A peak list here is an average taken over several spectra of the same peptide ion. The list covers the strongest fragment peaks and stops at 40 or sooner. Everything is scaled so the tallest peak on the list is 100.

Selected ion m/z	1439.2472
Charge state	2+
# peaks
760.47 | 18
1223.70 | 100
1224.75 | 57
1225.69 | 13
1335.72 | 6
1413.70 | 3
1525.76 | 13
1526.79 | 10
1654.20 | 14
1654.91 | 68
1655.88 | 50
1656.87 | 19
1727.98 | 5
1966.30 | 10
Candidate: (+304.21)-AQAANFPFC(+57.02)TIEPNVGIVAVPDSR
Certainty: 60%
Assigned peaks: 1223.70 -> y12; 760.47 -> b5; 1525.76 -> b11; 1654.91 -> b12; 1335.72 -> y13-NH3; 1224.75 -> y12 iso1; 1526.79 -> b11 iso1; 1655.88 -> b12 iso1

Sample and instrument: The biological source of the sample is Arabidopsis thaliana. MS2 fragmentation method: CID. Fragment m/z values are accurate only to about 0.5.